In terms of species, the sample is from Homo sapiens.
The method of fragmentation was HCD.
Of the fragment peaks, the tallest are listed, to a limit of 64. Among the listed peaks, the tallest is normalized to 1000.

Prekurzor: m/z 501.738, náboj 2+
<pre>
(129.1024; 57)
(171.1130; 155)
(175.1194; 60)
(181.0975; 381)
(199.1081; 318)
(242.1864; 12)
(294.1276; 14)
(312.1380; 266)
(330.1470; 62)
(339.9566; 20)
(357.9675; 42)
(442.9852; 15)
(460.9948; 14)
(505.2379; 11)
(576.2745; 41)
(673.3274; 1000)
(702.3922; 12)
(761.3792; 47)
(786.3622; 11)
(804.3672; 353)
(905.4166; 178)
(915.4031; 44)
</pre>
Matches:
- PTMPANSER: 99%
PTMs: none
Monoisotopic mass: 1001.4600 Da
Matched intensity: 91%
Bonds covered: 6 of 8
Protein's organism: Homo sapiens
Precursor neutral mass: 1001.461 Da
Order not fixed by the main ion series: N6-E8
Peak annotations:
  175.1194 y1+
  505.2379 y4+
  576.2745 y5+
  673.3274 y6+
  804.3672 y7+
  905.4166 y8+
  199.1081 b2+
  330.1470 b3+
  786.3622 y7-H2O+
  181.0975 b2-H2O+
  312.1380 b3-H2O+
  171.1130 a2+